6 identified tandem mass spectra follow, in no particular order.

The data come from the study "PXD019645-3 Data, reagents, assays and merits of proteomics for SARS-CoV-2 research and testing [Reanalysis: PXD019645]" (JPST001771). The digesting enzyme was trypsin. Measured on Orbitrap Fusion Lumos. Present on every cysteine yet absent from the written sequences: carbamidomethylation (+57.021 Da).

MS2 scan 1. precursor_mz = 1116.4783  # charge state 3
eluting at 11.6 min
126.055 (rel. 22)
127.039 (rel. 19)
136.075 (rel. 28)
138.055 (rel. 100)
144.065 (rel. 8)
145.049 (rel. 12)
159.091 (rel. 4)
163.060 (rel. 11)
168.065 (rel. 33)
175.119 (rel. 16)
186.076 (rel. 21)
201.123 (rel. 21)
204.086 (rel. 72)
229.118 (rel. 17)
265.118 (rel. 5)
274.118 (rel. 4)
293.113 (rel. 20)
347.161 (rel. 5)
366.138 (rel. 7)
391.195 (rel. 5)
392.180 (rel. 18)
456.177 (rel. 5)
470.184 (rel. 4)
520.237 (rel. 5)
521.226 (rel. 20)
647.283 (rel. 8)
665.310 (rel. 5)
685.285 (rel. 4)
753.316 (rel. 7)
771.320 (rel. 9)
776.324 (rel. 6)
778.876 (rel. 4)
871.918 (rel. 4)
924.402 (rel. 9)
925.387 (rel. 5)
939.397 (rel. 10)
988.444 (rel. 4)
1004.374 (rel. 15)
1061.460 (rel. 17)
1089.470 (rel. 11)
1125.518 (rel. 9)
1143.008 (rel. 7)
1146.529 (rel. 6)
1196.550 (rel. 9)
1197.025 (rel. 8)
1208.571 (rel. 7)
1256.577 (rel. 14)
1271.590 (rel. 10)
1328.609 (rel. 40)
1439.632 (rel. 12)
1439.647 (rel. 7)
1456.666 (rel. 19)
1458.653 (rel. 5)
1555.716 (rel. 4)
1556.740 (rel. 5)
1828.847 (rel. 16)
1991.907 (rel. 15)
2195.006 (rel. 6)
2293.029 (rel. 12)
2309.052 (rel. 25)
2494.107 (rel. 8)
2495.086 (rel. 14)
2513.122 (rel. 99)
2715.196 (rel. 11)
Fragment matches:
m/z 136.08: imm(Y)
m/z 138.06: HexNAc fragment
m/z 144.07: HexNAc fragment
m/z 159.09: imm(W)
m/z 168.07: HexNAc-2H2O
m/z 175.12: y1
m/z 186.08: HexNAc-H2O
m/z 201.12: a2
m/z 204.09: HexNAc
m/z 229.12: b2
m/z 265.12: YE-CO internal
m/z 274.12: SW internal
m/z 293.11: YE internal
m/z 366.14: HexHexNAc
m/z 391.20: y3
m/z 392.18: b3
m/z 456.18: YEY internal
m/z 520.24: y4
m/z 521.23: b4
m/z 753.32: b6-H2O
m/z 771.32: b6
m/z 939.40: b7-H2O
m/z 1125.52: y10
m/z 1256.58: Y1²⁺
m/z 2309.05: Y0
m/z 2715.20: Y2
Proposed peptides:
  DLYEYSWVQGPLHSNETDR with an N-glycan of about 1038 Da, composition not settled, probability 0.90

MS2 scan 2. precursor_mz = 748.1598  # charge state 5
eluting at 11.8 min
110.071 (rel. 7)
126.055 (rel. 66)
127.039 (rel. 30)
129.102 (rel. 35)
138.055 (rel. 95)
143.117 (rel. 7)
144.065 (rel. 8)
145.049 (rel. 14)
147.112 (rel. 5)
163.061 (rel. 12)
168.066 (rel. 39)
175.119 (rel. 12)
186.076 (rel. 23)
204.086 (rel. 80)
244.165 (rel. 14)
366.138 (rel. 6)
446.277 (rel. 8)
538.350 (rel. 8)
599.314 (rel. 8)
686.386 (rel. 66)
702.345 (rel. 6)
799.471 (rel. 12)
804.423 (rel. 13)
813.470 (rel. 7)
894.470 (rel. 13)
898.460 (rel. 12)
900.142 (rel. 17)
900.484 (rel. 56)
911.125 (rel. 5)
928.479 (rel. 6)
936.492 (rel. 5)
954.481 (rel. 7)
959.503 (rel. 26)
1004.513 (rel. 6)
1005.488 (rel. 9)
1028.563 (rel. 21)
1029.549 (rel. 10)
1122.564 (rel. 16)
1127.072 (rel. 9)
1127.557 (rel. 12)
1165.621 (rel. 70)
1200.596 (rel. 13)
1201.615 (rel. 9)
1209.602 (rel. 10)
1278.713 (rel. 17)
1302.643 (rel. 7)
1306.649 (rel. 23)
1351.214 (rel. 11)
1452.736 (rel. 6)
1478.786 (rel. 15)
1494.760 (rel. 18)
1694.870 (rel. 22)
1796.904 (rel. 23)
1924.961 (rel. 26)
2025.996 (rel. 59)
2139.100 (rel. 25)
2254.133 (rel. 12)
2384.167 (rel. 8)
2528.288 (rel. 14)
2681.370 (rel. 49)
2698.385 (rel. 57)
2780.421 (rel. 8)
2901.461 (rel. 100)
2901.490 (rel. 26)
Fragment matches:
m/z 110.07: imm(H)
m/z 138.06: HexNAc fragment
m/z 143.12: a2
m/z 144.07: HexNAc fragment
m/z 168.07: HexNAc-2H2O
m/z 175.12: y1
m/z 186.08: HexNAc-H2O
m/z 204.09: HexNAc
m/z 366.14: HexHexNAc
m/z 446.28: b4
m/z 538.35: y4
m/z 599.31: y15³⁺
m/z 702.35: b13-NH3²⁺
m/z 804.42: y13²⁺
m/z 813.47: y6
m/z 898.46: y15²⁺
m/z 900.14: Y0³⁺
m/z 954.48: y16-NH3²⁺
m/z 1004.51: y17-H2O²⁺
m/z 1028.56: y8
m/z 1127.07: y19²⁺
m/z 1165.62: y9
m/z 1200.60: y20²⁺
m/z 1278.71: y10
m/z 1478.79: y12
m/z 1694.87: y14
m/z 1924.96: y16
m/z 2026.00: y17
m/z 2139.10: y18
m/z 2528.29: y21
m/z 2698.39: Y0
m/z 2901.46: Y1
Proposed peptides:
  GLKFNLTETSEAEIHQSFQHLLR plus an N-glycan near 1038 Da; its composition is open, probability 0.90

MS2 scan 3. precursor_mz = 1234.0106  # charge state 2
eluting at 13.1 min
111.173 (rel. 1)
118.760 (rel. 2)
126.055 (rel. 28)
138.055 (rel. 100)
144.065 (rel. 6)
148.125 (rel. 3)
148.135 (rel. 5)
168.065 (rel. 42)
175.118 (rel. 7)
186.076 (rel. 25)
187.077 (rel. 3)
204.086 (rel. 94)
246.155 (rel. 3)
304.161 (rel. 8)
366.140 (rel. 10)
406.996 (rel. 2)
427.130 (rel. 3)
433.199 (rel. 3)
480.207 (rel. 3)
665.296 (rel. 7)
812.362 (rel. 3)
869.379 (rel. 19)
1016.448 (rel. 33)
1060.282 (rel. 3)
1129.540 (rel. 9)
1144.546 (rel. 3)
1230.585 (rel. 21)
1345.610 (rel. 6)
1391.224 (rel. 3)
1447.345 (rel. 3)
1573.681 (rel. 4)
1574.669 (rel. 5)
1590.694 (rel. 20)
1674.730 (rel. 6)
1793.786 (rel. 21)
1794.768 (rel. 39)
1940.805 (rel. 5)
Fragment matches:
m/z 138.06: HexNAc fragment
m/z 144.07: HexNAc fragment
m/z 168.07: HexNAc-2H2O
m/z 175.12: y1
m/z 186.08: HexNAc-H2O
m/z 187.08: HexNAc-H2O iso1
m/z 204.09: HexNAc
m/z 304.16: y2
m/z 366.14: HexHexNAc
m/z 433.20: y3
m/z 665.30: y5
m/z 812.36: y6
m/z 869.38: y7
m/z 1016.45: y8
m/z 1129.54: y9
m/z 1230.59: y10
m/z 1345.61: y11
m/z 1590.69: Y0
m/z 1793.79: Y1
Proposed peptides:
  MNDTIFGFTMEER plus an N-glycan near 876 Da; its composition is open, probability 0.90

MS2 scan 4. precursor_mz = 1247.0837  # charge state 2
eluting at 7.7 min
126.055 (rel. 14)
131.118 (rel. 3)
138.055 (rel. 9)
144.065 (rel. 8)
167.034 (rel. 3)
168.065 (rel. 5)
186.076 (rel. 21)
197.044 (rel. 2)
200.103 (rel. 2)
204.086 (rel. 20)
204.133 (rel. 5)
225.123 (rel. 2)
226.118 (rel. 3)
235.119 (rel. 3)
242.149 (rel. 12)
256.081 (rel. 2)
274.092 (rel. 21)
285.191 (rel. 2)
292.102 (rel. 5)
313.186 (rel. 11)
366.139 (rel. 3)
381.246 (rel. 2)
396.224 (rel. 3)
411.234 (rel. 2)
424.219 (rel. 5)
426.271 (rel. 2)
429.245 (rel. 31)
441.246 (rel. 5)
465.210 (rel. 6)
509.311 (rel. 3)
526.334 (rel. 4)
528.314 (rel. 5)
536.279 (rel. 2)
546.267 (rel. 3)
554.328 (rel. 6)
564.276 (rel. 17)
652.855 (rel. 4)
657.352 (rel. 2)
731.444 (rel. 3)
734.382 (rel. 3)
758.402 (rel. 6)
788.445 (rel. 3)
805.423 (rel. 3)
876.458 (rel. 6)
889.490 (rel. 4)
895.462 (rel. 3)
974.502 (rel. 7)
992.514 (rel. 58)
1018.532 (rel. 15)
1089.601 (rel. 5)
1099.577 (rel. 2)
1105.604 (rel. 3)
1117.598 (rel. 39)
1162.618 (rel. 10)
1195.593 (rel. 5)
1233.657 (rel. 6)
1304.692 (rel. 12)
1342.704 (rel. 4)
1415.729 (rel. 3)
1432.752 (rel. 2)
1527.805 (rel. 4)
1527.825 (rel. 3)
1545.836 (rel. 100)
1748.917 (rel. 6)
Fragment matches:
m/z 138.06: HexNAc fragment
m/z 144.07: HexNAc fragment
m/z 168.07: HexNAc-2H2O
m/z 186.08: HexNAc-H2O
m/z 200.10: QA internal
m/z 204.09: HexNAc
m/z 204.13: y2
m/z 225.12: b2-NH3
m/z 226.12: PQ internal
m/z 235.12: PH internal
m/z 242.15: b2
m/z 274.09: NeuAc-H2O
m/z 285.19: a3
m/z 292.10: NeuAc
m/z 313.19: b3
m/z 366.14: HexHexNAc
m/z 411.23: y4-H2O
m/z 424.22: b5-NH3
m/z 429.25: y4
m/z 441.25: b5
m/z 465.21: PHTE internal
m/z 526.33: a6
m/z 528.31: y5
m/z 554.33: b6
m/z 564.28: PHTEV internal
m/z 652.86: y13²⁺
m/z 657.35: y6
m/z 758.40: y7
m/z 788.45: b8
m/z 889.49: b9
m/z 895.46: y8
m/z 974.50: y9-H2O
m/z 992.51: y9
m/z 1018.53: b10
m/z 1089.60: a11
m/z 1099.58: b11-H2O
m/z 1105.60: y10
m/z 1117.60: b11
m/z 1162.62: y11
m/z 1233.66: y12
m/z 1304.69: y13
m/z 1342.70: b13
m/z 1415.73: y14-NH3
m/z 1432.75: y14
m/z 1545.84: Y0
m/z 1748.92: Y1
Proposed peptides:
  LQAAGLPHT[+947.3230]EVPQGK, probability 0.90
Mods: O-linked sugar of composition HexNAc1Hex1NeuAc2 on T9; Backbone bonds with an ion: 12 of 14

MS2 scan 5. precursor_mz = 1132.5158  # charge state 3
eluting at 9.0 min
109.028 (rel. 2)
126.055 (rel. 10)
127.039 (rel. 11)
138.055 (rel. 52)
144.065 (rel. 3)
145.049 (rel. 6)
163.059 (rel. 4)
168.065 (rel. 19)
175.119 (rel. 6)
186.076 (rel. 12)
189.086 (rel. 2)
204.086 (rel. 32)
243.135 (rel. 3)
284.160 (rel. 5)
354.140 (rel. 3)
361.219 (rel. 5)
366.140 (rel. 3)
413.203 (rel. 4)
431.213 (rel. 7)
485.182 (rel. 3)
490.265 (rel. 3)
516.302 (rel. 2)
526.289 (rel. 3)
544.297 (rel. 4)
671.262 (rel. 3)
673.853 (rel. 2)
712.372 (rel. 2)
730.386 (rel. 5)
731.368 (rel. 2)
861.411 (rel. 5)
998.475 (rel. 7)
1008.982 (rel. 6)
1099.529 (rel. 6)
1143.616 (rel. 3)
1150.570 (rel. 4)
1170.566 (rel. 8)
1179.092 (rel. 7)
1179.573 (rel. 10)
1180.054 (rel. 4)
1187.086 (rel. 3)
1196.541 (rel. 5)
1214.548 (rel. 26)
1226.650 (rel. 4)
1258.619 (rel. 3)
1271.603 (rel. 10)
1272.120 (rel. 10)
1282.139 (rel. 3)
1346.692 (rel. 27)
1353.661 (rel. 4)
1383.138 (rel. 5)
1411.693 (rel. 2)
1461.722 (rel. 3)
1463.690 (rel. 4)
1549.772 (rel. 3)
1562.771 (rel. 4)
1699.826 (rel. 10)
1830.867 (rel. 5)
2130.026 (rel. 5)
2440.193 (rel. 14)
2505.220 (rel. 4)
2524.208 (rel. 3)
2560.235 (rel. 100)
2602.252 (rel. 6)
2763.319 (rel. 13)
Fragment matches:
m/z 138.06: HexNAc fragment
m/z 144.07: HexNAc fragment
m/z 168.07: HexNAc-2H2O
m/z 175.12: y1
m/z 186.08: HexNAc-H2O
m/z 189.09: b2
m/z 204.09: HexNAc
m/z 243.14: LE internal
m/z 284.16: b3-H2O
m/z 354.14: HTD internal
m/z 361.22: y3
m/z 366.14: HexHexNAc
m/z 413.20: b4-H2O
m/z 431.21: b4
m/z 485.18: MHTD internal
m/z 490.27: y4
m/z 516.30: a5
m/z 526.29: b5-H2O
m/z 544.30: b5
m/z 712.37: b6-H2O
m/z 730.39: b6
m/z 861.41: b7
m/z 998.48: b8
m/z 1099.53: b9
m/z 1143.62: y10
m/z 1179.09: Y0²⁺
m/z 1196.54: b10-H2O
m/z 1214.55: b10
m/z 1258.62: y11
m/z 1353.66: Y1+Fuc²⁺
m/z 2560.24: Y1
m/z 2763.32: Y2
Proposed peptides:
  TSLELWMHTDPVSQKN[+1038.3751]ESVR, probability 0.90
Mods: an N-glycan of composition HexNAc2Hex3Fuc1 on N16; Backbone bonds with an ion: 11 of 19

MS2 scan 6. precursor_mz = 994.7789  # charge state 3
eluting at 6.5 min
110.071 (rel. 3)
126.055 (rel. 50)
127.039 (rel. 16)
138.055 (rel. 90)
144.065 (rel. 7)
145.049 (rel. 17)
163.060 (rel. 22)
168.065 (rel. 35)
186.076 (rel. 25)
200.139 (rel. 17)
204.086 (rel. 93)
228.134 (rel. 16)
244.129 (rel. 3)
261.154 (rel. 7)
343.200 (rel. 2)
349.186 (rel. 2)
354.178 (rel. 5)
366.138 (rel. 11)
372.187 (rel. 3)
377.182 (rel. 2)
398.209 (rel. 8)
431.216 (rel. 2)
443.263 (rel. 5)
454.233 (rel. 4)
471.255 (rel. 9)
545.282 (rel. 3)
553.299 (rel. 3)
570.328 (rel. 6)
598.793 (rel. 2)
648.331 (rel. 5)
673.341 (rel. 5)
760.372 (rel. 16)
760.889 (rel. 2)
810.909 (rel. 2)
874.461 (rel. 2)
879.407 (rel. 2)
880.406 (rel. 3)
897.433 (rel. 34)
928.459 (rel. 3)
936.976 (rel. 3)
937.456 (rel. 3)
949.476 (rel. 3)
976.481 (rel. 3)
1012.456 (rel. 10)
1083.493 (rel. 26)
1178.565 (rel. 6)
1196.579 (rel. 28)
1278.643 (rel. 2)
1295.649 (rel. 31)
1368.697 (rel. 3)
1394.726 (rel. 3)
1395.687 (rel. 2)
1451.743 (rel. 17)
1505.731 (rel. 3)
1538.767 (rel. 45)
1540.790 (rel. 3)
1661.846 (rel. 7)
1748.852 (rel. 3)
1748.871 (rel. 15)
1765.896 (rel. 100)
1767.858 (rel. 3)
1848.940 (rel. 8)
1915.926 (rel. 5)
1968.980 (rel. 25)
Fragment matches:
m/z 110.07: imm(H)
m/z 138.06: HexNAc fragment
m/z 144.07: HexNAc fragment
m/z 168.07: HexNAc-2H2O
m/z 186.08: HexNAc-H2O
m/z 200.14: a2
m/z 204.09: HexNAc
m/z 228.13: b2
m/z 244.13: y2-NH3
m/z 261.15: y2
m/z 343.20: SGVV internal
m/z 354.18: b4-H2O
m/z 366.14: HexHexNAc
m/z 372.19: b4
m/z 398.21: y3
m/z 443.26: a5
m/z 454.23: b5-NH3
m/z 471.26: b5
m/z 545.28: y4
m/z 553.30: b6-NH3
m/z 570.33: b6
m/z 598.79: y11²⁺
m/z 648.33: y12²⁺
m/z 673.34: y6
m/z 760.37: y7
m/z 760.89: y15-H2O²⁺
m/z 880.41: y8-NH3
m/z 897.43: y8
m/z 1012.46: y9
m/z 1083.49: y10
m/z 1178.57: y11-H2O
m/z 1196.58: y11
m/z 1295.65: y12
m/z 1368.70: b14
m/z 1394.73: y13
m/z 1451.74: y14
m/z 1505.73: b15
m/z 1538.77: y15
m/z 1765.90: Y0
m/z 1968.98: Y1
Proposed peptides:
  N[+1216.4229]ISGVVLADHSGAFHNK, probability 0.90
Mods: an N-glycan of composition HexNAc2Hex5 on N1; Backbone bonds with an ion: 13 of 16